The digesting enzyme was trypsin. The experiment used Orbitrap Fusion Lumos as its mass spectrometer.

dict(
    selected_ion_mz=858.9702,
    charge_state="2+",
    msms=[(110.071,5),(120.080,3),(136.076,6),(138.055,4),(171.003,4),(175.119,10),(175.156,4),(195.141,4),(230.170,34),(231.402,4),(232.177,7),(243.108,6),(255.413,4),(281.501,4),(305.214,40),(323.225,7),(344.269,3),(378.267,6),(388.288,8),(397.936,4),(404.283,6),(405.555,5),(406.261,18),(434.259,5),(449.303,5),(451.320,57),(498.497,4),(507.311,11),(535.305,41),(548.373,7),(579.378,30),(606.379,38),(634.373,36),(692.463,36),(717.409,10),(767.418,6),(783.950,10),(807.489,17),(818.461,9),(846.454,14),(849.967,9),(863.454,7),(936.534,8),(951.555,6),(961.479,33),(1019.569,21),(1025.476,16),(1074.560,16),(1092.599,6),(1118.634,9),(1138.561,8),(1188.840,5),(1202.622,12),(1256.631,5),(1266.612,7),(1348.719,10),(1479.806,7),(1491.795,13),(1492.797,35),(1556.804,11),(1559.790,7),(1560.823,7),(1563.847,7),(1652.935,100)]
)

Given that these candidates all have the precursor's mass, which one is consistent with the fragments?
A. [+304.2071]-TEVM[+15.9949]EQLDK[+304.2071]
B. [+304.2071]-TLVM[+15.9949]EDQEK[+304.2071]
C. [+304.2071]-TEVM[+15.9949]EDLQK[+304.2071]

C, i.e. [+304.2071]-TEVM[+15.9949]EDLQK[+304.2071].

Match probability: 0.99
Interpreted peaks: 305.214 tag ion; 378.267 a1; 406.261 b1; 451.320 y1; 507.311 a2; 535.305 b2; 579.378 y2; 606.379 a3; 634.373 b3; 692.463 y3; 717.409 b4-CH4SO; 807.489 y4; 846.454 b5-CH4SO; 849.967 precursor-H2O^2+; 936.534 y5; 961.479 b6-CH4SO; 1019.569 y6-CH4SO; 1025.476 b6; 1074.560 b7-CH4SO; 1118.634 y7-CH4SO; 1138.561 b7; 1202.622 b8-CH4SO; 1266.612 b8